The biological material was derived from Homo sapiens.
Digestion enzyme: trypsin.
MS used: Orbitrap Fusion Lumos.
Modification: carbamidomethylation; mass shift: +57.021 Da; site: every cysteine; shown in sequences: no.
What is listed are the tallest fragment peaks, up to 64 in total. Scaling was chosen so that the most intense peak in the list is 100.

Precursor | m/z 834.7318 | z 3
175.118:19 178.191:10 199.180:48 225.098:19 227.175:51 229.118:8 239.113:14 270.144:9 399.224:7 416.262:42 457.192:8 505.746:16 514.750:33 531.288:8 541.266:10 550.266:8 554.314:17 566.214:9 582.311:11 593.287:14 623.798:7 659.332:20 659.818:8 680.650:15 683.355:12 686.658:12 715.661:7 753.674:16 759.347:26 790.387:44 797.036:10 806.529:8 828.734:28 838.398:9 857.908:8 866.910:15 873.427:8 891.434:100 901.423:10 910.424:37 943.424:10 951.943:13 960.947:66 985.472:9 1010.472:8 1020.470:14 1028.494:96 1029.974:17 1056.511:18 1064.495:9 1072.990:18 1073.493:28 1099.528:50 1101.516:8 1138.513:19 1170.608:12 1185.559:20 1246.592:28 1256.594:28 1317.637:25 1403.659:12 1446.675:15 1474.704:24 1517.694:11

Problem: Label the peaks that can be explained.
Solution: 175.12 is y1, 416.26 is y3, 531.29 is y4, 790.39 is y6, 891.43 is y7, 1028.49 is y8, 514.75 is y8^2, 1099.53 is y9, 550.27 is y9^2, 1246.59 is y10, 623.80 is y10^2, 1317.64 is y11, 1446.68 is y12, 838.40 is y15^2, 866.91 is y16^2, 910.42 is y17^2, 960.95 is y18^2, 1072.99 is y20^2, 715.66 is y20^3, 1138.51 is y21^2, 759.35 is y21^3, 797.04 is y22^3, 227.18 is b2, 582.31 is b5, 683.36 is b6, 985.47 is b10, 1056.51 is b11, 1185.56 is b12, 593.29 is b12^2, 1256.59 is b13, 1403.66 is b14, 1474.70 is b15, 873.43 is y7-H2O, 1010.47 is y8-H2O, 505.75 is y8-H2O^2, 541.27 is y9-H2O^2, 857.91 is y16-H2O^2, 901.42 is y17-H2O^2, 951.94 is y18-H2O^2, 1020.47 is y19-H2O^2, 199.18 is a2, 554.31 is a5, 828.73 is prec-H2O^3, 225.10 is SH internal, 229.12 is DL internal, 239.11 is HT internal, 1073.49 is y20^2 isotope

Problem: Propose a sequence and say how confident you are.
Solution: ILMSHTSGSAAEAFAHTMQDLQR (prob. 99%)